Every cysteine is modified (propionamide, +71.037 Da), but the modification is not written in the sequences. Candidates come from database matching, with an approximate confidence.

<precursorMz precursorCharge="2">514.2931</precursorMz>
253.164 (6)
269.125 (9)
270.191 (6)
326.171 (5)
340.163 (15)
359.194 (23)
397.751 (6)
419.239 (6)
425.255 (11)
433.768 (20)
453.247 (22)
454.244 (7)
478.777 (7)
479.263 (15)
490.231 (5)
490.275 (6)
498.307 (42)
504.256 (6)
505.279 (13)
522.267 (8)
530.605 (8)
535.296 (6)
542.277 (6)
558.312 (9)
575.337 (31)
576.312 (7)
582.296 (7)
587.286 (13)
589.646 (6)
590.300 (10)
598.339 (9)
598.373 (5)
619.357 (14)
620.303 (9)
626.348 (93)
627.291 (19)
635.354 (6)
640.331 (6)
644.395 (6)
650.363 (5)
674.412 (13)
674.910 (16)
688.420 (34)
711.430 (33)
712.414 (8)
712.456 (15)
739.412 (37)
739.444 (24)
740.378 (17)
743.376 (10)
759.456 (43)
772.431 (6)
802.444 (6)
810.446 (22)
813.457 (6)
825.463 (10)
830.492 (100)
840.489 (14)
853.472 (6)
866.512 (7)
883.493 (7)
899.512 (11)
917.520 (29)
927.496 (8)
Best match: QS(-h2o)AALCLLR
Assignment confidence: 0.85
Mods: dehydration on S2
Calculated monoisotopic mass: 1026.5644 Da
Precursor mass error: +7.0 ppm
Cleavages seen: 7 of 8
Order not fixed by the main ion series: L8-R9
Matched peaks:
m/z 575.337: y4
m/z 688.420: y5 +L
m/z 759.456: y6 +A
m/z 830.492: y7 +A
m/z 899.512: y8 +S(-h2o)
m/z 269.125: b3 +QS(-h2o)A
m/z 340.163: b4 +A
m/z 453.247: b5 +L
m/z 627.291: b6 +C
m/z 740.378: b7 +L
m/z 270.191: y2-H2O
m/z 558.312: y4-NH3
m/z 425.255: a5

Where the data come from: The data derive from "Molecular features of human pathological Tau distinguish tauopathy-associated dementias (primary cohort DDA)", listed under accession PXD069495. The specimen is from Homo sapiens. Protease used: trypsin. MS used: timsTOF Pro.